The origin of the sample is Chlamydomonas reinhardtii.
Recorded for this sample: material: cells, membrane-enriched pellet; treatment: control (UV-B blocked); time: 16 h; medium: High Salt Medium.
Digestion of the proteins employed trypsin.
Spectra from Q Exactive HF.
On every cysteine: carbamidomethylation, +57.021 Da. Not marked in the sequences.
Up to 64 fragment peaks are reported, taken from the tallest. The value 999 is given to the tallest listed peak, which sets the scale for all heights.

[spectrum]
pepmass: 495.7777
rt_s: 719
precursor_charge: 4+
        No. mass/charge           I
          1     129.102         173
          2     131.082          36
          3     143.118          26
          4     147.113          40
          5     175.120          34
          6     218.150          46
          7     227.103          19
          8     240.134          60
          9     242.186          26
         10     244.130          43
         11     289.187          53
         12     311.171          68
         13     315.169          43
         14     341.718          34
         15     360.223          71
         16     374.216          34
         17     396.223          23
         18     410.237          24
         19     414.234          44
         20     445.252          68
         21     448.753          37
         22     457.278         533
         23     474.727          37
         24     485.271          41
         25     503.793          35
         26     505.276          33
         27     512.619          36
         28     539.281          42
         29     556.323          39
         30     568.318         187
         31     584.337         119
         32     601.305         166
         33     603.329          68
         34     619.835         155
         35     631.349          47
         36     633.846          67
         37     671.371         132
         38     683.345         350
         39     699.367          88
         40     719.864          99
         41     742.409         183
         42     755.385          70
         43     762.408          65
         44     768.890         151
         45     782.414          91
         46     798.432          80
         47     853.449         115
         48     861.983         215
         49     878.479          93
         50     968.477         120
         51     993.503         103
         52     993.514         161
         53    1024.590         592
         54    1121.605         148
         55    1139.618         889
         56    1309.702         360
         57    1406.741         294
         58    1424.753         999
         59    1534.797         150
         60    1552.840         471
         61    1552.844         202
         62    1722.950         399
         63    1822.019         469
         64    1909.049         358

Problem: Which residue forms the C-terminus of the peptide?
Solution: K (lysine).

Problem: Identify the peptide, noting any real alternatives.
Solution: ASVGLKDAVN[Deamidated]GREPKPAAAK - 99%

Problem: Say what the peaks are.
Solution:
- y1-H2O, 129.102
- a2, 131.082
- y1, 147.113
- y2, 218.150
- internal EP, 227.103
- b3-H2O, 240.134
- internal LK, 242.186
- internal KD, 244.130
- y3, 289.187
- internal PAAA, 311.171
- b4, 315.169
- y7^2, 341.718
- y4, 360.223
- b5-H2O, 410.237
- internal GLKD, 414.234
- y5, 457.278
- y10-H2O^2, 503.793
- b7, 671.371
- b8, 742.409
- b15^2, 762.408
- y17^2, 861.983
- y10, 1024.590
- y11-H2O, 1121.605
- y11, 1139.618
- y14-H2O, 1406.741
- y14, 1424.753
- y15, 1552.844
- y17, 1722.950
- y18, 1822.019
- y19, 1909.049

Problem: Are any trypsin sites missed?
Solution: The enzyme failed to cut after K6 and R12, giving a count of 2.

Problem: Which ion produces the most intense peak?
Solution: The peak at m/z 1424.753 is the ion y14, which here means the last 14 residues (DAVNGREPKPAAAK), charge 1+.

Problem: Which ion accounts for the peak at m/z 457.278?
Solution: m/z 457.278 is due to y5, that is, the last 5 residues (PAAAK), charge 1+.